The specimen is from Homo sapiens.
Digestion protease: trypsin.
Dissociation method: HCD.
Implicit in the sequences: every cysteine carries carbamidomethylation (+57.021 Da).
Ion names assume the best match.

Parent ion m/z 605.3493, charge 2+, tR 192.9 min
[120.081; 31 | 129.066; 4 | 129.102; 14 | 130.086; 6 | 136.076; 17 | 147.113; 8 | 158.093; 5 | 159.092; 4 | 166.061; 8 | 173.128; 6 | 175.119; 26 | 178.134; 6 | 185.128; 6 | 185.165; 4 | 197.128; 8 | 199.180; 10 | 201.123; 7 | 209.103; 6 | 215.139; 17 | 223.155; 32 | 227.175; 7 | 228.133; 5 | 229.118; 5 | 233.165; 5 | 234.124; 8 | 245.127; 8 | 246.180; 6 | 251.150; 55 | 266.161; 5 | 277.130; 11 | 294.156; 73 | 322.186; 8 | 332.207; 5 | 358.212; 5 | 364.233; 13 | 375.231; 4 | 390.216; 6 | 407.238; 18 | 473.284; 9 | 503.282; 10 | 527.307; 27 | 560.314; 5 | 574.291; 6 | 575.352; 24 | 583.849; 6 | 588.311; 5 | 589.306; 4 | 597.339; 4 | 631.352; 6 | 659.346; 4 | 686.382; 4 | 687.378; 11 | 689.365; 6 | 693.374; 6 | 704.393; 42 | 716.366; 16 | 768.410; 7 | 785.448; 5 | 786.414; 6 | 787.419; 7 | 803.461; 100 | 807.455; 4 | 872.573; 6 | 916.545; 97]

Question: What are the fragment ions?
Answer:
mz,ion
129.102,a1
158.093,y1-NH3
173.128,int. SL-CO
175.119,y1
199.180,int. LL-CO
201.123,int. SL
223.155,int. HL-CO
227.175,int. LL
229.118,int. VE
245.127,y2-NH3
251.150,int. HL
266.161,a2
294.156,b2
358.212,y3-NH3
375.231,y3
407.238,b3
527.307,y9²⁺
575.352,y5
686.382,y6-H2O
704.393,y6
785.448,y7-H2O
803.461,y7
916.545,y8

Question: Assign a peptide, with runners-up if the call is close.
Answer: [Carbamyl]-LHLVESLLSR [high]

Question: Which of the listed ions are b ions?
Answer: b2 and b3.

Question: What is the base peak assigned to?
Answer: Ion y7 is the peak at m/z 803.461: the last 7 residues (VESLLSR), charge 1+.

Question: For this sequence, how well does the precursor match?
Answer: We calculate m/z 605.3511, so the error is -3.0 ppm.

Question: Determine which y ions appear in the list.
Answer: y1, y3, y5, y6, y7, y8 and y9.